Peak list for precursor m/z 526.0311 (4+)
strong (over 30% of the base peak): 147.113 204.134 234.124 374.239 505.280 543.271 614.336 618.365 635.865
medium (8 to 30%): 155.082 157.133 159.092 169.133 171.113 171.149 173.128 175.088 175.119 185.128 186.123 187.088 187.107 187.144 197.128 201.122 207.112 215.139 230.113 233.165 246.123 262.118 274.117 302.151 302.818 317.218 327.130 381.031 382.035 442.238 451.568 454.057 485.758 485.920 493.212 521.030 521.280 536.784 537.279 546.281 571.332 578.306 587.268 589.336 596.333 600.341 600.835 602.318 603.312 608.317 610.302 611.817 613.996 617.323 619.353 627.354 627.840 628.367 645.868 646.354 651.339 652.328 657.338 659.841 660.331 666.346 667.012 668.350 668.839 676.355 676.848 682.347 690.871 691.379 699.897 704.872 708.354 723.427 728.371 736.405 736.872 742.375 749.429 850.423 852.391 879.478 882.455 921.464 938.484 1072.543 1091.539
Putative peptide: NFIHRDVKPDNFLMGLGK (prob. 0.99)
Modified residues: none | Formula: C95H149N27O25S | Order not shown by the fragments: N1-F2, I3-V7, P9-D10
Peak annotations: 147.113 -> y(1)+; 186.123 -> y(2)-H2O+; 187.107 -> y(2)-NH3+; 204.134 -> y(2)+; 234.124 -> a(2)+; 262.118 -> b(2)+; 302.151 -> int. LMG; 317.218 -> y(3)+; 327.130 -> int. PDN; 374.239 -> y(4)+; 505.280 -> y(5)+; 537.279 -> y(10)-H2O++; 546.281 -> y(10)++; 603.312 -> b(10)-NH3++; 611.817 -> b(10)++; 613.996 -> y(16)+++; 614.336 -> y(16)+++ iso1; 618.365 -> y(6)+; 651.339 -> b(5)-NH3+; 652.328 -> b(17)+++; 659.841 -> b(11)-H2O++; 660.331 -> b(11)-NH3++; 668.839 -> b(11)++; 742.375 -> b(12)++; 879.478 -> y(8)+; 882.455 -> b(7)+

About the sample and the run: The biological material was derived from Mus musculus. The sample: strain: NRAS-mutated mouse melanoma cells; material: cultured melanoma cells; medium: HAM F-12 with 10% fetal bovine serum; extract: anti-ARAF immunoprecipitation, on-bead tryptic digest. The peptides result from digestion with trypsin. Data were collected with HCD fragmentation on Q Exactive HF-X.